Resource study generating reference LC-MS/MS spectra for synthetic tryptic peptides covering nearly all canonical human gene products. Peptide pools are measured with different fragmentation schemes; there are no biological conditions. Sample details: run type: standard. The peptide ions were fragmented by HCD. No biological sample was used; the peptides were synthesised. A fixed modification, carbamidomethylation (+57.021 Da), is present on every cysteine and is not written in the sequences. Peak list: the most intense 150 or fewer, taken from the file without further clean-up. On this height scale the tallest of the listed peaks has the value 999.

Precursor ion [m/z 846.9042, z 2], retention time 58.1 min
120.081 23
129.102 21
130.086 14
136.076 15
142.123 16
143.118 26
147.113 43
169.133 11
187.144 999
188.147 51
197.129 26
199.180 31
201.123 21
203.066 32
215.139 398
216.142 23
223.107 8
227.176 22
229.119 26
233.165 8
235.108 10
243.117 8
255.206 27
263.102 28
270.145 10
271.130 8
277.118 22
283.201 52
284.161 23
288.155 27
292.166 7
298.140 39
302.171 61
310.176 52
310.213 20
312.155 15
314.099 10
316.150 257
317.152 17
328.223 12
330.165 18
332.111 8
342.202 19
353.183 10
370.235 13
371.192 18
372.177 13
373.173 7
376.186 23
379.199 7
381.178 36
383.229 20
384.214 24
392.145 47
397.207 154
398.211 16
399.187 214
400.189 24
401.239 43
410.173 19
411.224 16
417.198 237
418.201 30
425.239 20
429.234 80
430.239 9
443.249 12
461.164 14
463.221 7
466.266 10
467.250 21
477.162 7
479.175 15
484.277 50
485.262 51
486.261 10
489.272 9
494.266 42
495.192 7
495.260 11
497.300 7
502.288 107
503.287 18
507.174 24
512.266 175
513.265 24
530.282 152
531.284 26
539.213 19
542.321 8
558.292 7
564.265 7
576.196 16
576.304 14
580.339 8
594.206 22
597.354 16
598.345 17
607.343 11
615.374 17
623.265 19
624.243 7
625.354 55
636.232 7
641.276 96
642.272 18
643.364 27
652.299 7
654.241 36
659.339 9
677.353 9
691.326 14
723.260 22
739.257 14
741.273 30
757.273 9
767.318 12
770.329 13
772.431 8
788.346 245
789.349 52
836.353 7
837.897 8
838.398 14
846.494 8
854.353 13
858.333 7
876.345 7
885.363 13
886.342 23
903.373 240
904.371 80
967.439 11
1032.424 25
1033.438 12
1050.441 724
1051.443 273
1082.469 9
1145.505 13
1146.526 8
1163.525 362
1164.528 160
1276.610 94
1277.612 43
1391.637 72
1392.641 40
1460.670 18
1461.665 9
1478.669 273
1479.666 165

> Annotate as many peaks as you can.
120.081 = Imm-F | 129.102 = y_1-H2O | 130.086 = y_1-NH3 | 136.076 = Imm-Y | 147.113 = y_1 | 187.144 = a_2 | 188.147 = a_2 13C | 197.129 = b_2-H2O | 199.180 = int LI-CO | 201.123 = int LS | 203.066 = int SD | 215.139 = b_2 | 216.142 = b_2 13C | 227.176 = int LI | 229.119 = int DL | 235.108 = int FD-CO | 263.102 = int FD | 277.118 = int FE | 284.161 = b_3-H2O | 292.166 = y_2-H2O | 298.140 = int LSD-H2O | 302.171 = b_3 | 310.176 = y_2 | 314.099 = int EDS-H2O | 316.150 = int LSD | 317.152 = int LSD 13C | 332.111 = int EDS | 342.202 = int DLI | 376.186 = int IFD | 379.199 = y_3-H2O | 392.145 = int DFE | 397.207 = y_3 | 398.211 = y_3 13C | 399.187 = b_4-H2O | 400.189 = b_4-H2O 13C | 410.173 = int FDF | 417.198 = b_4 | 418.201 = b_4 13C | 429.234 = int LSDL | 430.239 = int LSDL 13C | 479.175 = int FEDS | 489.272 = int DLIF | 502.288 = a_5 | 503.287 = a_5 13C | 507.174 = int DFED | 512.266 = b_5-H2O | 513.265 = b_5-H2O 13C | 530.282 = b_5 | 531.284 = b_5 13C | 539.213 = int FDFE | 615.374 = a_6 | 623.265 = y_5-H2O | 625.354 = b_6-H2O | 641.276 = y_5 | 643.364 = b_6 | 770.329 = y_6-H2O | 788.346 = y_6 | 789.349 = y_6 13C | 837.897 = precursor-H2O++ | 838.398 = precursor-H2O++ 13C | 885.363 = y_7-H2O | 886.342 = y_7-NH3 | 903.373 = y_7 | 904.371 = y_7 13C | 1032.424 = y_8-H2O | 1050.441 = y_8 | 1051.443 = y_8 13C | 1145.505 = y_9-H2O | 1163.525 = y_9 | 1164.528 = y_9 13C | 1276.610 = y_10 | 1277.612 = y_10 13C | 1391.637 = y_11 | 1392.641 = y_11 13C | 1460.670 = y_12-H2O | 1461.665 = y_12-H2O 13C | 1478.669 = y_12 | 1479.666 = y_12 13C

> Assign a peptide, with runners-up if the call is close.
TLSDLIFDFEDSYK (secure)